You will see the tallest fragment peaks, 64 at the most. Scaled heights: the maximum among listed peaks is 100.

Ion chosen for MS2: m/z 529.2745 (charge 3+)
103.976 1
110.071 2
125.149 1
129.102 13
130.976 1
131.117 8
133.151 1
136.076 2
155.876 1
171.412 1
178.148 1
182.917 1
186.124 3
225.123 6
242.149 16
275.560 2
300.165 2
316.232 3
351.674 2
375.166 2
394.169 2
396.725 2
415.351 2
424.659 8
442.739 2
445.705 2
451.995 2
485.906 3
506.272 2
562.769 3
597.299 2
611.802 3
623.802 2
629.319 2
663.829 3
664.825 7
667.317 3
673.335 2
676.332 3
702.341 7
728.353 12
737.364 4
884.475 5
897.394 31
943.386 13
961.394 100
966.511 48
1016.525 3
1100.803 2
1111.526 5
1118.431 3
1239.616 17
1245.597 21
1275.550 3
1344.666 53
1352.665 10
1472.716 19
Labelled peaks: 110.07 Imm-H, 136.08 Imm-Y, 225.12 b2-NH3+, 242.15 b2+, 300.17 int. NGK, 351.67 y7++, 442.74 b7++, 506.27 int. VYSR, 597.30 int. PAENGK, 663.83 y12-H2O++, 702.34 y7+, 728.35 y13-NH3++, 884.48 b7+, 1245.60 y11+, 1344.67 y12+, 1352.67 b12+, 1472.72 y13+
Sequence: IQVYSRHPAENGKS
How sure: 0.90
Mods: none; Elemental formula: C68H108N22O22; Precursor error: +0.5 ppm; Bond coverage: 5 of 13; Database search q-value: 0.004; Measured neutral mass: 1584.802 Da

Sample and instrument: Species of origin: Homo sapiens. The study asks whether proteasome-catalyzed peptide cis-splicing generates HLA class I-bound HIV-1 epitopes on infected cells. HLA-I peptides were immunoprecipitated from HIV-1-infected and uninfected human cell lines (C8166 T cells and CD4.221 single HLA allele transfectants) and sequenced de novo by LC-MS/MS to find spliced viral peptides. The sample: strain: CD4.221 HLA-C*03:03 transfectant; material: B cell line cells; treatment: HIV-1 NL4-3 infection; extract: HLA class I-bound peptides (W6/32 immunoprecipitation). The peptides were measured without protease digestion. Mass spectrometer used: Orbitrap Fusion Lumos.